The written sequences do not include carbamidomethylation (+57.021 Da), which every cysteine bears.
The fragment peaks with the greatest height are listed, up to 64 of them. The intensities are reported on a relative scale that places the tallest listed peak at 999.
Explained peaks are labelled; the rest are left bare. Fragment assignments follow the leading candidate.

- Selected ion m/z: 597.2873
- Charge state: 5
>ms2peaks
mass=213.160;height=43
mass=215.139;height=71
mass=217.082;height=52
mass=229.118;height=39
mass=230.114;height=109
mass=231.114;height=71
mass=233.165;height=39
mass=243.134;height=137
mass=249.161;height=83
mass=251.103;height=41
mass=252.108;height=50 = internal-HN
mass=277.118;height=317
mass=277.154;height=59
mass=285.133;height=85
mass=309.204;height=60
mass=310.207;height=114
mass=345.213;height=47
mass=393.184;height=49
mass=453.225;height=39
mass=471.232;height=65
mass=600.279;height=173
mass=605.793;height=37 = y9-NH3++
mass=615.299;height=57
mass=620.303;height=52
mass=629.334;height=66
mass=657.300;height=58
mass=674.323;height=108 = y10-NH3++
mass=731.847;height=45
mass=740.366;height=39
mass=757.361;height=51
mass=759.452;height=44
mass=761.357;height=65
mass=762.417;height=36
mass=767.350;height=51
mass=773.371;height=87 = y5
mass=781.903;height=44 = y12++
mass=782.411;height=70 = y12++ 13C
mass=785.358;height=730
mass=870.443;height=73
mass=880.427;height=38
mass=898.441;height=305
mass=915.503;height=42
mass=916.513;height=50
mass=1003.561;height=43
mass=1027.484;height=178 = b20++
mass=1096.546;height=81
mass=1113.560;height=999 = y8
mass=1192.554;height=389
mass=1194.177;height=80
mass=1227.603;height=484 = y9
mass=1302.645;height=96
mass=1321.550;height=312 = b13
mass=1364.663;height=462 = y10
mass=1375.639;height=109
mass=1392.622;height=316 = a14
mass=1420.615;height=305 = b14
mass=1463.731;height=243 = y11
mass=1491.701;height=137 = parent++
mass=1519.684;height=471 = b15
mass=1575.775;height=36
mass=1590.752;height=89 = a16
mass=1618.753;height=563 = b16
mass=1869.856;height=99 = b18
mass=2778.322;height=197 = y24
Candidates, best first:
1) GFGGVQVSPPNENVVVHNPSRPWWER + a calcium ion in place of two protons (+37.947 Da) (site open) (prob. 40%)
2) another sequence or form (prob. 60%)

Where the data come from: The sample under study is from Mus musculus. Conditions of this sample: strain: NOD; material: pancreatic islets. Cleaved with trypsin. Instrument used: timsTOF. Fragment m/z values are singly charged equivalents where a charge could be assigned, and as recorded otherwise.